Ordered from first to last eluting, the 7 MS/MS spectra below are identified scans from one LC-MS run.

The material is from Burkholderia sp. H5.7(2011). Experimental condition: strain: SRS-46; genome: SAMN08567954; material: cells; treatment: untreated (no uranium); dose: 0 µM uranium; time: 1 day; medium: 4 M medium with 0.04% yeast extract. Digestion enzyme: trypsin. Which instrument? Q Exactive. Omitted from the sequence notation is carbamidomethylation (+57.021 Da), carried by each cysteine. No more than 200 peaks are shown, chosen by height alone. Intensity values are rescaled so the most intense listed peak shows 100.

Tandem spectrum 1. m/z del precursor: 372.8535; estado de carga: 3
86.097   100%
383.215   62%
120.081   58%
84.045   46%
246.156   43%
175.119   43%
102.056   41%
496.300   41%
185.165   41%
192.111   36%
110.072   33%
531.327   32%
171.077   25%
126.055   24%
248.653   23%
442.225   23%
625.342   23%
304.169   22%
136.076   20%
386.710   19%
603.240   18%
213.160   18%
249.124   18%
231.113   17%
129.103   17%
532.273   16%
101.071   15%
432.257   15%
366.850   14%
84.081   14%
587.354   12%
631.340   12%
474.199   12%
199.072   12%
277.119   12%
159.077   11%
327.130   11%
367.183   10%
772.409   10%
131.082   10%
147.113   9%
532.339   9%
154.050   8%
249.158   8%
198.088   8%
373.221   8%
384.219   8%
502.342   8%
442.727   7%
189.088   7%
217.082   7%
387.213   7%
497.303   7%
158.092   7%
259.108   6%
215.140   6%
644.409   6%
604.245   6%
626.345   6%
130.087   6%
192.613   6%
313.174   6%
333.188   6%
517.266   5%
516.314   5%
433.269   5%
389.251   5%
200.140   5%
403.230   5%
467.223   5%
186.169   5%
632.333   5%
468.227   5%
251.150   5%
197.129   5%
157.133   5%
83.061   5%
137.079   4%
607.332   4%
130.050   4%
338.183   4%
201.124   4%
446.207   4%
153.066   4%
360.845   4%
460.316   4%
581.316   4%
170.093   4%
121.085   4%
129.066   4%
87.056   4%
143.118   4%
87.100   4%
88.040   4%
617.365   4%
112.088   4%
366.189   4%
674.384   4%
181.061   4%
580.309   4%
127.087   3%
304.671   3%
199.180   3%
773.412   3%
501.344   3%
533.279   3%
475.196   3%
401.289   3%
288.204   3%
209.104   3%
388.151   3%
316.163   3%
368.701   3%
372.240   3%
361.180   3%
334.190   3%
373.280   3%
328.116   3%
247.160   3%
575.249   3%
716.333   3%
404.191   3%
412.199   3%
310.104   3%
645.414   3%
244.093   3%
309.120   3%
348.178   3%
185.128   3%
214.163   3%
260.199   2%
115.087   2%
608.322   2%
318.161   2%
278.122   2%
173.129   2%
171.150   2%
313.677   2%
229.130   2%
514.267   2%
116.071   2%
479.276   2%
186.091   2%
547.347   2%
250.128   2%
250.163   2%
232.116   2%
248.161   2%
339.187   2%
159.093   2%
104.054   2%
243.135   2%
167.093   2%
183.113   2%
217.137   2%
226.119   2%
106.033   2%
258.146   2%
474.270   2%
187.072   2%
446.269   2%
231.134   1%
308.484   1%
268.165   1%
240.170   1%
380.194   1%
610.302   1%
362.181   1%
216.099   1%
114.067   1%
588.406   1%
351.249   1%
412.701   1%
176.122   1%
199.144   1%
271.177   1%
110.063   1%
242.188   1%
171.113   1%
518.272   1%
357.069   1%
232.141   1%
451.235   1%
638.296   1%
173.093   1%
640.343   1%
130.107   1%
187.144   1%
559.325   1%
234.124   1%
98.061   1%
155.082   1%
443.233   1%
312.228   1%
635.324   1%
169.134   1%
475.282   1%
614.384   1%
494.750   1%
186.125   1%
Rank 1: QSEFELHAR
Confidence: secure, 99%
PTMs: none
Calculated monoisotopic mass: 1115.5360 Da
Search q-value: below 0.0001
Observed mass: 1115.539 Da
Identified fragments: imm L/I (86.097), y_3 (383.215), imm F (120.081), imm E-18 (84.045), y_2 (246.156), y_1 (175.119), imm E (102.056), y_4 (496.300), y_3^2 (192.111), imm H (110.072), y_4^2 (248.653), y_7-18^2 (442.225), y_5 (625.342), y_5-18^2 (304.169), y_6^2 (386.710), b_5-18 (603.240), internal EF-28 (249.124), a_1 (101.071), parent-18^3 (366.850), b_4-18 (474.199), b_2-17 (199.072), internal EF (277.119), b_3-18 (327.130), parent-18^3 iso1 (367.183), y_6 (772.409), y_4^2 iso1 (249.158), b_2-18 (198.088), y_3 iso1 (384.219), y_7-18^2 iso1 (442.727), internal SE-28 (189.088), internal SE (217.082), y_6^2 iso1 (387.213), y_4 iso1 (497.303), y_1-17 (158.092), internal EF-18 (259.108), internal EL-28 (215.140), b_5-18 iso1 (604.245), y_5 iso1 (626.345), y_3^2 iso1 (192.613), y_5^2 (313.174), internal LH (251.150), y_5-18 (607.332), imm F iso1 (121.085), imm L/I iso1 (87.100), imm R-17 (112.088), y_3-17 (366.189), y_5-18^2 iso1 (304.671), y_6 iso1 (773.412), internal HA (209.104), b_3-17 (328.116), y_2 iso1 (247.160), y_5-17 (608.322), internal EF iso1 (278.122), y_5^2 iso1 (313.677), y_2-17 (229.130), y_4-17 (479.276), internal EF-28 iso1 (250.128), internal EL (243.135), internal ELH (380.194), internal ELH-18 (362.181), b_2 (216.099), y_1 iso1 (176.122), y_7^2 (451.235), y_7-18^2 iso2 (443.233), y_8^2 (494.750)

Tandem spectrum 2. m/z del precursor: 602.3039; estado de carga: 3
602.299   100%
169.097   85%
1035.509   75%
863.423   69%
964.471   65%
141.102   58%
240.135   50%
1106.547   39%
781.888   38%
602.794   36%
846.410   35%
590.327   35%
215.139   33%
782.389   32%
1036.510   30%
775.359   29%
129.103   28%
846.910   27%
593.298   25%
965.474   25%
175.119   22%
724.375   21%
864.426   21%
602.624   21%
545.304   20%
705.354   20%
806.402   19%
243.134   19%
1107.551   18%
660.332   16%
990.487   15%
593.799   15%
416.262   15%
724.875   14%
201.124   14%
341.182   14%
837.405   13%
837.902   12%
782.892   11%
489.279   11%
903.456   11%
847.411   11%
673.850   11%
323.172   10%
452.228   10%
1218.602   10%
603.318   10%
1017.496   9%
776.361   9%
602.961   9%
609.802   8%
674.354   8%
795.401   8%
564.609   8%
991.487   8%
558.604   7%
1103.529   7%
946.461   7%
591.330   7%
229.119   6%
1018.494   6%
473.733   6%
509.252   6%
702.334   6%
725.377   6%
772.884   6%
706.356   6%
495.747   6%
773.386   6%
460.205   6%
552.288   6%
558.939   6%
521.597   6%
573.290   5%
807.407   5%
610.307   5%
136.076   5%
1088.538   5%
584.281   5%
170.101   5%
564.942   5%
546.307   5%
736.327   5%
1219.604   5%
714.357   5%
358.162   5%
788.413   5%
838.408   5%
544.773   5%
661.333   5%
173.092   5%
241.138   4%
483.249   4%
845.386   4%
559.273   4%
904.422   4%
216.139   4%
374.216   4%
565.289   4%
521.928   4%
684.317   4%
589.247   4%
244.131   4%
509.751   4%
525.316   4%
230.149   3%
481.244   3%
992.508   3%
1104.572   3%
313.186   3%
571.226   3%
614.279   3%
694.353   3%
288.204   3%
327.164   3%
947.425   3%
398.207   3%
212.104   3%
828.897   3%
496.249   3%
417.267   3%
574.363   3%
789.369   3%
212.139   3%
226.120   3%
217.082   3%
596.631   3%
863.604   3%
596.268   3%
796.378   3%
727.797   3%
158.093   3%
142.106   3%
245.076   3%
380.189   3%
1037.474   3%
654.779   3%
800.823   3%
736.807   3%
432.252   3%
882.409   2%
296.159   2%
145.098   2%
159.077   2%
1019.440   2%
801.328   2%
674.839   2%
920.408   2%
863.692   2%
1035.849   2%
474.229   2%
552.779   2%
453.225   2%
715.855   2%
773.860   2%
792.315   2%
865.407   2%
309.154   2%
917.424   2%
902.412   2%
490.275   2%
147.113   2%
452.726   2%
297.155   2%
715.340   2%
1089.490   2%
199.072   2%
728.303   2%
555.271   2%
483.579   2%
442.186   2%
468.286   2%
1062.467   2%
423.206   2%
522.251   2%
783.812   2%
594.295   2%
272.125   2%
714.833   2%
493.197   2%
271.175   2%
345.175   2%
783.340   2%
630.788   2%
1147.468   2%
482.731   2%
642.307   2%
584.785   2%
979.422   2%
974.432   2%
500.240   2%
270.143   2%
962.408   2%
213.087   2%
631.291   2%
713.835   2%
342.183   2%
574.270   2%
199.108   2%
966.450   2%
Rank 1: IEDTKDLSKDDEGALR
Confidence: secure, 99%
PTMs: none
Calculated monoisotopic mass: 1803.8850 Da
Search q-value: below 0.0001
Observed mass: 1803.890 Da
Identified fragments: parent^3 (602.299), y_14^2 (781.888), y_15^2 (846.410), a_2 (215.139), y_14^2 iso1 (782.389), y_7 (775.359), y_15^2 iso1 (846.910), y_1 (175.119), y_13^2 (724.375), y_5 (545.304), b_2 (243.134), y_6 (660.332), y_9 (990.487), y_4 (416.262), y_13^2 iso1 (724.875), y_15-18^2 (837.405), y_15-18^2 iso1 (837.902), y_14^2 iso2 (782.892), y_8 (903.456), y_15^2 iso2 (847.411), y_12^2 (673.850), y_8^2 (452.228), y_11 (1218.602), y_7 iso1 (776.361), y_11^2 (609.802), y_12^2 iso1 (674.354), y_15^3 (564.609), y_9 iso1 (991.487), b_6 (702.334), y_13^2 iso2 (725.377), y_14-18^2 (772.884), y_9^2 (495.747), y_14-18^2 iso1 (773.386), internal DTKD (460.205), y_10^2 (552.288), y_14^3 (521.597), b_10^2 (573.290), y_11^2 iso1 (610.307), y_15^3 iso1 (564.942), y_5 iso1 (546.307), y_11 iso1 (1219.604), b_3 (358.162), y_15-18^2 iso2 (838.408), y_6 iso1 (661.333), y_13^3 (483.249), y_14^3 iso1 (521.928), b_6-18 (684.317), y_2 (288.204), y_9^2 iso1 (496.249), y_4 iso1 (417.267), parent-17^3 (596.631), y_1-17 (158.093), y_8^2 iso2 (453.225), y_13-17^2 (715.855), y_8^2 iso1 (452.726), b_13-18^2 iso1 (715.340), y_13^3 iso1 (483.579), b_13-18^2 (714.833), y_2-17 (271.175), internal DTK (345.175)

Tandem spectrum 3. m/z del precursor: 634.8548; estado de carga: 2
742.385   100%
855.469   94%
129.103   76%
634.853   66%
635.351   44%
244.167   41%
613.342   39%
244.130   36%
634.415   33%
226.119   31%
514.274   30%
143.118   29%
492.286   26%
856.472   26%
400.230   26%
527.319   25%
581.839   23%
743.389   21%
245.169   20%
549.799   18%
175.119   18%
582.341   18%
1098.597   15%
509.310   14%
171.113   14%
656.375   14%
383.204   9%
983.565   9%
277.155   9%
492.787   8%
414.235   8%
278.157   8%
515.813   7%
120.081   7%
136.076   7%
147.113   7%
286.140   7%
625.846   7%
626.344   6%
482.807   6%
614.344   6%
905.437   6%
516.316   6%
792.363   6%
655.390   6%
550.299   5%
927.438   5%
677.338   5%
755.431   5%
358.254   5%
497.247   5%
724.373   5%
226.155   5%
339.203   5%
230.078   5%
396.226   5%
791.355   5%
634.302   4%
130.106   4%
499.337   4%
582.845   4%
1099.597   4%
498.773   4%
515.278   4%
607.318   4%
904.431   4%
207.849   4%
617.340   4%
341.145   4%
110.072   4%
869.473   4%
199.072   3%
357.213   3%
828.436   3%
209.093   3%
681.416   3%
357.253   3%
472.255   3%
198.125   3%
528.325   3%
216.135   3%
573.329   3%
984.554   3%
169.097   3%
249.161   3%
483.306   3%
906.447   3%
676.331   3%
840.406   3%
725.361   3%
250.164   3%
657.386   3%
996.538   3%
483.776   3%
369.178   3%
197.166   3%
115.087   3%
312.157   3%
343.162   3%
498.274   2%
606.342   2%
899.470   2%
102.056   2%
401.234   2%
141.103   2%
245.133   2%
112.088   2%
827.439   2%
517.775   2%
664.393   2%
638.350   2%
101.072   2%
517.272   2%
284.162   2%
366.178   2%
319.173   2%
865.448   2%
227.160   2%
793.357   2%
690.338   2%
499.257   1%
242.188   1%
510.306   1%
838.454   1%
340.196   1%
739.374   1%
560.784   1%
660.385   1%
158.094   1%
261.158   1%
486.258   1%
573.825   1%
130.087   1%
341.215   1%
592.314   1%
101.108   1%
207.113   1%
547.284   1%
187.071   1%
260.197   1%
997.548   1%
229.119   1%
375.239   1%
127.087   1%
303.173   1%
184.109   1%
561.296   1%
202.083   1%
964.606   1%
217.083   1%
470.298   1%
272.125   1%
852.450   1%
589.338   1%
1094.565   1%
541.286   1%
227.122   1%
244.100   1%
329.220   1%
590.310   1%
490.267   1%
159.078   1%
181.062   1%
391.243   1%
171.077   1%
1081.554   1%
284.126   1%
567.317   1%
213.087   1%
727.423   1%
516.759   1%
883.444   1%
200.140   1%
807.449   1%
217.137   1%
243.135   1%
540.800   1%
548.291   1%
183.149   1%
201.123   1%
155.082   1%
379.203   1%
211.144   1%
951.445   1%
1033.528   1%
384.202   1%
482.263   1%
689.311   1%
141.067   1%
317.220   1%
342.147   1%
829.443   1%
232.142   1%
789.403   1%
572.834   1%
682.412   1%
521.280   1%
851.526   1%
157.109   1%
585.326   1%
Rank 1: GLDKLEVNPQR
Confidence: secure, 99%
PTMs: none
Calculated monoisotopic mass: 1267.6884 Da
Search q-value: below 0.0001
Observed mass: 1267.695 Da
Identified fragments: y_6 (742.385), y_7 (855.469), parent^2 (634.853), parent^2 iso1 (635.351), y_5 (613.342), internal DK (244.130), internal PQ (226.119), y_4 (514.274), a_2 (143.118), y_8^2 (492.286), y_7 iso1 (856.472), y_3 (400.230), b_5 (527.319), y_6 iso1 (743.389), y_9^2 (549.799), y_1 (175.119), y_9 (1098.597), b_5-18 (509.310), b_2 (171.113), y_3-17 (383.204), y_8 (983.565), y_8^2 iso1 (492.787), b_4 (414.235), b_3 (286.140), parent-18^2 (625.846), parent-18^2 iso1 (626.344), y_5 iso1 (614.344), y_9^2 iso1 (550.299), b_7 (755.431), y_4-17 (497.247), y_6-18 (724.373), b_4-18 (396.226), y_9 iso1 (1099.597), y_4 iso1 (515.278), b_8 (869.473), internal LDK (357.213), internal PQ-28 (198.125), b_5 iso1 (528.325), internal DK-28 (216.135), y_6-17 (725.361), y_8-17^2 (483.776), internal EVN (343.162), y_10^2 (606.342), imm E (102.056), y_3 iso1 (401.234), internal DK iso1 (245.133), imm R-17 (112.088), b_6-18 (638.350), imm Q (101.072), internal KL (242.188), y_1-17 (158.094), internal DKLE (486.258), imm K (101.108), internal LD (229.119), internal LDKL (470.298), b_8-17 (852.450), y_9-17^2 (541.286), internal PQ iso1 (227.122), internal DK-28 iso1 (217.137), internal LE (243.135), internal LD-28 (201.123), y_1-18 (157.109)

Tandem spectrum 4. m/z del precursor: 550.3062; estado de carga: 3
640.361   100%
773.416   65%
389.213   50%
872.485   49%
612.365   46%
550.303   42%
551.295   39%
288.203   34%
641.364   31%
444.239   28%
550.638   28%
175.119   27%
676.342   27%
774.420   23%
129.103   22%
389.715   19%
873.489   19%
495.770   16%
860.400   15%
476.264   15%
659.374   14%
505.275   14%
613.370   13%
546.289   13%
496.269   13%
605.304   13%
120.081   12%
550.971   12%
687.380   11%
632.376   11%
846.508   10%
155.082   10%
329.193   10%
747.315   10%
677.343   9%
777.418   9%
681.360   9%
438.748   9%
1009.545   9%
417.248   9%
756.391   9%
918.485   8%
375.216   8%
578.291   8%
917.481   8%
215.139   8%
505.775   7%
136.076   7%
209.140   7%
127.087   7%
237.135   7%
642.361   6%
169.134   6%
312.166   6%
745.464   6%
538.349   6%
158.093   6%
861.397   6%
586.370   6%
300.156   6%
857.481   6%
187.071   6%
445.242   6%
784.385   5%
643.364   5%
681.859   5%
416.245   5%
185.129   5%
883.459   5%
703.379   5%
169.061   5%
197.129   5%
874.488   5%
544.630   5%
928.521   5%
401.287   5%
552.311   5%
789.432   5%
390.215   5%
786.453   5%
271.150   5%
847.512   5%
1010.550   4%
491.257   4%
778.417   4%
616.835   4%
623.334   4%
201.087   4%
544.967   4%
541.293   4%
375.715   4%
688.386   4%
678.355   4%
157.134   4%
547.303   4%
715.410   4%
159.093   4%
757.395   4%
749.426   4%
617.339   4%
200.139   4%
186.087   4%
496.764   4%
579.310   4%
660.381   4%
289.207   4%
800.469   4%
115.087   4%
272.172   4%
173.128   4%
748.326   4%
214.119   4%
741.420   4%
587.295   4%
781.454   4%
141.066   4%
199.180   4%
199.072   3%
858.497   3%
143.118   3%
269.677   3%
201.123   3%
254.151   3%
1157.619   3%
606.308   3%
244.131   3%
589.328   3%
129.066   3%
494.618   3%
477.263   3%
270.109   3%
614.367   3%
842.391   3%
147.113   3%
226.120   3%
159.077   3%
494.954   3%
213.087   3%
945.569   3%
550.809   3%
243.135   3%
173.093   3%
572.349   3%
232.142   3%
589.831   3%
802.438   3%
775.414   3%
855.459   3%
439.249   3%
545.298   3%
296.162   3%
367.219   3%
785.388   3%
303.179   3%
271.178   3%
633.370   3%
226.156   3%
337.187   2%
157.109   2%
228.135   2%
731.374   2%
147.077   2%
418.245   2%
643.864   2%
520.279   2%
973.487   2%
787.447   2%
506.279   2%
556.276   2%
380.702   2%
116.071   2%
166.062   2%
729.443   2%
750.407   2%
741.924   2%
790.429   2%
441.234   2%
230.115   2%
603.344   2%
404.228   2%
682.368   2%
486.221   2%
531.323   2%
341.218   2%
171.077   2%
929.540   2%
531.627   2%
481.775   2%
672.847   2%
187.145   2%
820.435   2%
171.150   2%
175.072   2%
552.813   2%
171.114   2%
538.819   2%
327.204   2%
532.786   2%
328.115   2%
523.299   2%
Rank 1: RMGVPVHVNIEEIR
Confidence: secure, 99%
PTMs: none
Calculated monoisotopic mass: 1647.8879 Da
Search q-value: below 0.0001
Observed mass: 1647.897 Da
Identified fragments: b_6 (640.361), y_6 (773.416), b_7^2 (389.213), y_7 (872.485), a_6 (612.365), parent^3 (550.303), y_2 (288.203), b_6 iso1 (641.364), b_4 (444.239), parent^3 iso1 (550.638), y_1 (175.119), y_6 iso1 (774.420), b_7^2 iso1 (389.715), y_7 iso1 (873.489), b_9^2 (495.770), y_5 (659.374), y_8^2 (505.275), a_6 iso1 (613.370), y_4 (546.289), b_9^2 iso1 (496.269), parent^3 iso2 (550.971), b_7 (777.418), b_12^2 (681.360), b_8^2 (438.748), y_8 (1009.545), y_3 (417.248), y_6-17 (756.391), internal IE-28 (215.139), y_8^2 iso1 (505.775), internal VH-28 (209.140), internal VH (237.135), internal VP-28 (169.134), y_1-17 (158.093), b_4 iso1 (445.242), b_12^2 iso1 (681.859), a_4 (416.245), internal VP (197.129), y_7 iso2 (874.488), parent-17^3 (544.630), b_10^2 (552.311), b_7^2 iso2 (390.215), b_5^2 (271.150), y_8 iso1 (1010.550), b_7 iso1 (778.417), b_11^2 (616.835), b_6-17 (623.334), parent-17^3 iso1 (544.967), b_5 (541.293), internal PVHVN (547.303), y_6-17 iso1 (757.395), a_7 (749.426), b_11^2 iso1 (617.339), internal NI-28 (200.139), y_8-17^2 (496.764), internal PVHVNI (660.381), y_2 iso1 (289.207), internal VN (214.119), internal GVP (254.151), internal IE (243.135), y_7-17 (855.459), b_8^2 iso1 (439.249), parent-17^3 iso2 (545.298), y_2-17 (271.178), y_1-18 (157.109), internal NI (228.135), y_8^2 iso2 (506.279), b_7-17^2 (380.702), internal NIEE (486.221), b_12-17^2 (672.847), b_10^2 iso1 (552.813), internal VNI (327.204)

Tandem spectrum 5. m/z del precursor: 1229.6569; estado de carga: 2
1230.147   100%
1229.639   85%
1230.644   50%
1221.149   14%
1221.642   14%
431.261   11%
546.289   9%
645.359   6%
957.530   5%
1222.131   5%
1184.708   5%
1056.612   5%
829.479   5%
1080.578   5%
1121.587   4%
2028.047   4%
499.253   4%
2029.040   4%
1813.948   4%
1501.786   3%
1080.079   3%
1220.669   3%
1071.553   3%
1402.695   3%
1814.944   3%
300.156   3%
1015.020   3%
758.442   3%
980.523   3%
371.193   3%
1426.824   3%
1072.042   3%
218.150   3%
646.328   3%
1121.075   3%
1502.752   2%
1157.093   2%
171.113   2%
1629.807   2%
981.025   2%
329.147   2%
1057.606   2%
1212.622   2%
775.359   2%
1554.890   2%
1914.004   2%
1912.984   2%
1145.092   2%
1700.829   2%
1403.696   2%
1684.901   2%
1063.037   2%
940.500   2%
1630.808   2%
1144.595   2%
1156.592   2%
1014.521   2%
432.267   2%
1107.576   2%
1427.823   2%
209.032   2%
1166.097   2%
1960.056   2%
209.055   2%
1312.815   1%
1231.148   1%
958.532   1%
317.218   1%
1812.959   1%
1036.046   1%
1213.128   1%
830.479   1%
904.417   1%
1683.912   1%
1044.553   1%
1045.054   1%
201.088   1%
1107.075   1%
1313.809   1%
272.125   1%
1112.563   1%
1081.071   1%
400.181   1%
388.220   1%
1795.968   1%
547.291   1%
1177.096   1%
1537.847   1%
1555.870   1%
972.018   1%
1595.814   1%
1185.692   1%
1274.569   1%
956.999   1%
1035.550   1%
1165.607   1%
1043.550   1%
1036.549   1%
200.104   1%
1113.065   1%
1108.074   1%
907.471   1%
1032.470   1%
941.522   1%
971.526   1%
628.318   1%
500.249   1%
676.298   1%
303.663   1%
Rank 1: VAEAQFEEQNKKVQALVDNVAK
Confidence: secure, 99%
PTMs: none
Calculated monoisotopic mass: 2457.2864 Da
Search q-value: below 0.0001
Observed mass: 2457.299 Da
Identified fragments: parent-17^2 (1221.149), parent-17^2 iso1 (1221.642), y_4 (431.261), y_5 (546.289), y_6 (645.359), y_9 (957.530), y_11 (1184.708), y_10 (1056.612), y_8 (829.479), y_19^2 iso1 (1080.578), b_18 (2028.047), b_5 (499.253), b_18 iso1 (2029.040), b_16 (1813.948), b_13 (1501.786), y_19^2 (1080.079), parent-18^2 (1220.669), b_19^2 (1071.553), b_12 (1402.695), b_16 iso1 (1814.944), b_3 (300.156), b_18^2 iso1 (1015.020), y_7 (758.442), y_17^2 (980.523), b_4 (371.193), y_13 (1426.824), y_2 (218.150), b_6 (646.328), b_20^2 (1121.075), b_21^2 iso1 (1157.093), b_2 (171.113), b_14 (1629.807), y_17^2 iso1 (981.025), internal EAQ (329.147), b_7 (775.359), y_14 (1554.890), b_17 (1912.984), y_20^2 iso1 (1145.092), b_15 (1700.829), b_12 iso1 (1403.696), b_19-17^2 (1063.037), y_9-17 (940.500), b_14 iso1 (1630.808), y_20^2 (1144.595), b_21^2 (1156.592), b_18^2 (1014.521), y_4 iso1 (432.267), y_13 iso1 (1427.823), y_17 (1960.056), y_12 (1312.815), y_9 iso1 (958.532), y_3 (317.218), y_16 (1812.959), y_18-17^2 (1036.046), y_8 iso1 (830.479), b_8 (904.417), y_15 (1683.912), y_18^2 (1044.553), y_18^2 iso1 (1045.054), internal AE (201.088), y_12 iso1 (1313.809), internal AEA (272.125), b_20-17^2 (1112.563), y_19^2 iso2 (1081.071), internal AEAQ (400.181), b_16-18 (1795.968), y_5 iso1 (547.291), y_14-17 (1537.847), b_17^2 (956.999), y_18-18^2 (1035.550), y_18-17^2 iso1 (1036.549), internal AQ (200.104), b_20-17^2 iso1 (1113.065), b_16^2 (907.471), b_9 (1032.470), y_17-18^2 (971.526), b_6-18 (628.318), internal EQNK (500.249)

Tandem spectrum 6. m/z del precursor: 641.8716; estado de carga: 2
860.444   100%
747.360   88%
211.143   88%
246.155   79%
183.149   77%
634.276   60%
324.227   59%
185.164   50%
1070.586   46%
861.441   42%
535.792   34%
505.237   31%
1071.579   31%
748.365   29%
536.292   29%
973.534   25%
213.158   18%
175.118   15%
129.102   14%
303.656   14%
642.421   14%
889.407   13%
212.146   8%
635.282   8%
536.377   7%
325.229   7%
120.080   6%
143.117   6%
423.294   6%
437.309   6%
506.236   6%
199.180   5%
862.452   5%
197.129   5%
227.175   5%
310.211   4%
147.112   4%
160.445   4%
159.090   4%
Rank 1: VLPLLIESGDAR
Confidence: secure, 99%
PTMs: none
Calculated monoisotopic mass: 1281.7293 Da
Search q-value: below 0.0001
Observed mass: 1281.729 Da
Identified fragments: y_8 (860.444), y_7 (747.360), internal LP (211.143), y_2 (246.155), internal LP-28 (183.149), y_6 (634.276), internal LPL (324.227), a_2 (185.164), y_10 (1070.586), y_8 iso1 (861.441), y_10^2 (535.792), y_5 (505.237), y_7 iso1 (748.365), y_10^2 iso1 (536.292), y_9 (973.534), b_2 (213.158), y_1 (175.118), internal LP iso1 (212.146), y_6 iso1 (635.282), b_5 (536.377), internal LPL iso1 (325.229), b_4 (423.294), internal LPLL (437.309), y_5 iso1 (506.236), internal LL-28 (199.180), y_8 iso2 (862.452), internal LL (227.175), b_3 (310.211)

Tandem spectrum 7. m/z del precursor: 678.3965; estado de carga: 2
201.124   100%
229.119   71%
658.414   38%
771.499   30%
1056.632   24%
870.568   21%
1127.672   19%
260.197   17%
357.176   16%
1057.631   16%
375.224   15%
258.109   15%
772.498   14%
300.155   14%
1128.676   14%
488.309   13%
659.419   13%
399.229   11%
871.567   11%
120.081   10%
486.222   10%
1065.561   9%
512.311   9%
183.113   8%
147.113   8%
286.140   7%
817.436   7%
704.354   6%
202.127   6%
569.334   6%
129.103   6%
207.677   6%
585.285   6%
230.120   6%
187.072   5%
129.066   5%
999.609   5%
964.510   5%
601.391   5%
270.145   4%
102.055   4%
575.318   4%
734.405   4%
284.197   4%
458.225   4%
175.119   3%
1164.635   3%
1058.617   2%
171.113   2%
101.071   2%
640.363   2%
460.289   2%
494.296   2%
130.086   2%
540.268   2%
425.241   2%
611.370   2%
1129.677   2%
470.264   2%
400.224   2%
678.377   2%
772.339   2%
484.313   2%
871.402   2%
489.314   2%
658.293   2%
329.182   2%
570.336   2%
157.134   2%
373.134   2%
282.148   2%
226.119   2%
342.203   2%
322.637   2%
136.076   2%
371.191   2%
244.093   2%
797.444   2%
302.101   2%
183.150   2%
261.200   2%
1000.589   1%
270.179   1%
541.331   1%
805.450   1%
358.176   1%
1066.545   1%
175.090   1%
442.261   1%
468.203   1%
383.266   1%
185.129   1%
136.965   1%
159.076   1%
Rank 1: DLAGEVLGLIDLK
Confidence: secure, 99%
PTMs: none
Calculated monoisotopic mass: 1354.7708 Da
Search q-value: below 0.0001
Observed mass: 1354.778 Da
Identified fragments: a_2 (201.124), b_2 (229.119), y_6 (658.414), y_7 (771.499), y_10 (1056.632), y_8 (870.568), y_11 (1127.672), y_2 (260.197), b_4 (357.176), y_10 iso1 (1057.631), y_3 (375.224), internal AGE (258.109), y_7 iso1 (772.498), b_3 (300.155), y_11 iso1 (1128.676), y_4 (488.309), y_6 iso1 (659.419), y_8 iso1 (871.567), b_5 (486.222), y_1 (147.113), internal GEV (286.140), a_2 iso1 (202.127), y_1-18 (129.103), b_6 (585.285), b_2 iso1 (230.120), internal GE (187.072), internal AG (129.066), y_9 (999.609), y_5 (601.391), imm E (102.055), internal LGL (284.197), a_5 (458.225), internal LG (171.113), internal AG-28 (101.071), y_1-17 (130.086), y_11 iso2 (1129.677), y_4 iso1 (489.314), a_4 (329.182), internal LA-28 (157.134), b_3-18 (282.148), internal EVL (342.203), internal LAGE (371.191), y_2 iso1 (261.200), b_4 iso1 (358.176), internal VLGL (383.266), internal LA (185.129), internal GE-28 (159.076)